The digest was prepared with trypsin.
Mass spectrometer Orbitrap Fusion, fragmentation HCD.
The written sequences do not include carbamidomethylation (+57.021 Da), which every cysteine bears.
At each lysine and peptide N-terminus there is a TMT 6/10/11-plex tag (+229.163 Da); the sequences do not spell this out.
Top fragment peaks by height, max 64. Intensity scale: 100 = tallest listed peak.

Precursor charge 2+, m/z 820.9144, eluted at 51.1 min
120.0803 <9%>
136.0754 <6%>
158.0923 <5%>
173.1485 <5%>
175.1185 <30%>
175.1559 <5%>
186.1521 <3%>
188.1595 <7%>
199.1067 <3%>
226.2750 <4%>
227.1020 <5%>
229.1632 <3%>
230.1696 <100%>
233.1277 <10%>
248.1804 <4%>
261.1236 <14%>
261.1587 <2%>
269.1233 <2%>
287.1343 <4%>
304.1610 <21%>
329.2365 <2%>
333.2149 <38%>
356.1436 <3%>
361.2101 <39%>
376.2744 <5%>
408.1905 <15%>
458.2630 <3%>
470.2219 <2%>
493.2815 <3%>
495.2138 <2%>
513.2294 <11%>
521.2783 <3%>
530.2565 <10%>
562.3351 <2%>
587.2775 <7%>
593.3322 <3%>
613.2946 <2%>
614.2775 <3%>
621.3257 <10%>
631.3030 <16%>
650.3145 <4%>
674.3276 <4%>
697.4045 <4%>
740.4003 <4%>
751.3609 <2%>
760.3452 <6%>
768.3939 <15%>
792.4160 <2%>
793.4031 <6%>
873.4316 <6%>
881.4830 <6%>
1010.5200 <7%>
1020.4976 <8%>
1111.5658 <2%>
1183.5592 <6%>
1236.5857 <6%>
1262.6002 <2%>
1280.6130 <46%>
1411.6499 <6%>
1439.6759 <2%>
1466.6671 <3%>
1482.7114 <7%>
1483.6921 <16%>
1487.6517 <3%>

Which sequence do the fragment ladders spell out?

Precursor record: m/z 820.9144 | charge 2+ | neutral mass 1639.814 Da.

y-ion ladder, read starting at the C-terminus, from H2O plus a proton (19.018):
y1 175.1185: +156.1007 = R
y2 304.1610: +129.0425 = E
y4 530.2565: +226.0955 = a gap that could be E + P
y5 631.3030: +101.0465 = T
y6 760.3452: +129.0422 = E
y7 873.4316: +113.0864 = L/I
y8 1020.4976: +147.0660 = F
y9 1183.5592: +163.0616 = Y
y10 1280.6130: +97.0538 = P
From the last y ion up to MH+: 360.21 = M with the terminal +229.16

Series: b; read from: N-terminus; start: a proton (1.007):
b1 361.2101: +360.2028 = M with the terminal +229.16
b2 458.2630: +97.0529 = P
b3 621.3257: +163.0627 = Y
b4 768.3939: +147.0682 = F
b5 881.4830: +113.0891 = L/I
b6 1010.5200: +129.0370 = E
b7 1111.5658: +101.0458 = T

Putting the steps together: MPYFLET<226.0955>ER. This is not a full sequence. Any L could be I.

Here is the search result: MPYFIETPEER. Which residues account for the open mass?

PE weighs 226.095, for the gap of 226.0955.
Total: 1639.812 Da calculated, 1639.814 Da from the precursor.

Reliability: high
Identified fragments: 120.0803 [imm(F)] | 136.0754 [imm(Y)] | 158.0923 [y1-NH3+] | 175.1185 [y1+] | 199.1067 [internal TP] | 227.1020 [internal PE] | 230.1696 [tag ion] | 233.1277 [internal PY-CO] | 261.1236 [internal PY] | 261.1587 [internal FI] | 287.1343 [y2-NH3+] | 304.1610 [y2+] | 333.2149 [a1+] | 356.1436 [internal PEE] | 361.2101 [b1+] | 408.1905 [internal PYF] | 458.2630 [b2+] | 513.2294 [y4-NH3+] | 521.2783 [internal PYFI] | 530.2565 [y4+] | 593.3322 [a3+] | 613.2946 [y5-H2O+] | 614.2775 [y5-NH3+] | 621.3257 [b3+] | 631.3030 [y5+] | 650.3145 [internal PYFIE] | 740.4003 [a4+] | 751.3609 [internal PYFIET] | 760.3452 [y6+] | 768.3939 [b4+] | 873.4316 [y7+] | 881.4830 [b5+] | 1010.5200 [b6+] | 1020.4976 [y8+] | 1111.5658 [b7+] | 1183.5592 [y9+] | 1262.6002 [y10-H2O+] | 1280.6130 [y10+]